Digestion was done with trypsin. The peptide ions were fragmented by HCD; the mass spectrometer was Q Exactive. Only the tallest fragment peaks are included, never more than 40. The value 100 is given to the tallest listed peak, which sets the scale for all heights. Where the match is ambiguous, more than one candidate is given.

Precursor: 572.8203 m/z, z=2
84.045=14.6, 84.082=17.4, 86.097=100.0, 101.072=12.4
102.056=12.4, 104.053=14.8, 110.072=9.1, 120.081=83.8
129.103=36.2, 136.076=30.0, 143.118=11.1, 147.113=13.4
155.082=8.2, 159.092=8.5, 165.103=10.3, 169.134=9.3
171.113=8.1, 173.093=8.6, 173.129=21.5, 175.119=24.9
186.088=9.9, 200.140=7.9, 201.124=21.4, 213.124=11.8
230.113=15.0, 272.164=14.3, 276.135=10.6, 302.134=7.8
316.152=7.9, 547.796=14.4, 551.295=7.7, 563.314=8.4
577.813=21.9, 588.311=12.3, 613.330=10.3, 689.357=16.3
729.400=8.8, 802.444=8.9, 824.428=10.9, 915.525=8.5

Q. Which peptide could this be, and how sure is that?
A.
1) SLAALTGEVQR (prob. 99%)

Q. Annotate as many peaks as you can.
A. 86.10 imm. L/I, 175.12 y1+, 173.13 a2+, 201.12 b2+, 689.36 y6+, 84.05 imm. E-H2O, 272.16 b3+, 101.07 imm. Q, 102.06 imm. E, 588.31 y5+, 802.44 y7+

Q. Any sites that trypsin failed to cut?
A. Missed sites: 0.

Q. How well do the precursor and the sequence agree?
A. The computed m/z is 572.8197; the error is therefore +1.1 ppm.

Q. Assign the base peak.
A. The peak at m/z 86.097 is imm. L/I: the immonium ion of leucine or isoleucine.